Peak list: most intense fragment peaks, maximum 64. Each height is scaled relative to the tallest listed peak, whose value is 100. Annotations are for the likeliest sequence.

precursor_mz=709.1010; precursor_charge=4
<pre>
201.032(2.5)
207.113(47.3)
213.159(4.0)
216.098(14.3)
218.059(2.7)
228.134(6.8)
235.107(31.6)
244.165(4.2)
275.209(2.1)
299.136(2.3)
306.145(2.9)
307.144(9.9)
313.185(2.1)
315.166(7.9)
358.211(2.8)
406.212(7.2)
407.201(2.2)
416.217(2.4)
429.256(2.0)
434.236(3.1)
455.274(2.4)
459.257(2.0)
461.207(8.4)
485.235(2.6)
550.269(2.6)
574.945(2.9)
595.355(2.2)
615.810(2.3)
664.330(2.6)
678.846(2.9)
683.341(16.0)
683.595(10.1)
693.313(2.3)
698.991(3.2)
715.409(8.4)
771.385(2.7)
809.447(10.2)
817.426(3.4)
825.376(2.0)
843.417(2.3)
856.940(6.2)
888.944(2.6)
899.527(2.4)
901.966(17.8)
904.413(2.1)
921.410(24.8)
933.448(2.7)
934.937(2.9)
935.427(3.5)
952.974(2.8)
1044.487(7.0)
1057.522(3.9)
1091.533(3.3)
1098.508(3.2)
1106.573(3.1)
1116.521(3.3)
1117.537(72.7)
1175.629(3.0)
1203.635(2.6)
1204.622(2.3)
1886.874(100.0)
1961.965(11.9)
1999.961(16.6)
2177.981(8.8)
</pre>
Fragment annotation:
m/z 307.144: y2
m/z 406.212: y3
m/z 771.385: y6
m/z 1044.487: y9
m/z 1886.874: y16
m/z 1999.961: y17
m/z 1106.573: y19++
m/z 843.417: y22+++
m/z 235.107: b2
m/z 306.145: b3
m/z 693.313: y12-NH3++
m/z 934.937: y16-H2O++
m/z 935.427: y16-NH3++
m/z 207.113: a2
m/z 213.159: internal-VL
m/z 216.098: internal-SQ
m/z 228.134: internal-QV
m/z 315.166: internal-SQV
m/z 416.217: internal-TSQV
m/z 485.235: internal-PSK[Carbamidomethyl]D
Plausible peptides:
  YAATSQVLLPSK[Carbamidomethyl]DVMQGTDEHVVC[Carbamidomethyl]K (prob. 0.15)
  YAATSQVLLPSKD[Carbamidomethyl]VMQGTDEHVVC[Carbamidomethyl]K (prob. 0.10)
  YAATSQVLLPSKDVM[Carbamidomethyl]QGTDEHVVC[Carbamidomethyl]K (prob. 0.10)
Localization is not certain.
Precursor neutral mass: 2832.375 Da

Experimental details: The sample comes from Homo sapiens. CSF 50 ul, RapigestSF denaturation, DTT reduction, IAM alkylation, overnight trypsin digestion, desalting; nanoLC (EASY-nLC 1000) Q Exactive Plus, 120 min gradient, DDA HCD. The sample: material: cerebrospinal fluid. Enzyme: trypsin. The software merged each recognised isotope cluster into one peak at charge 1.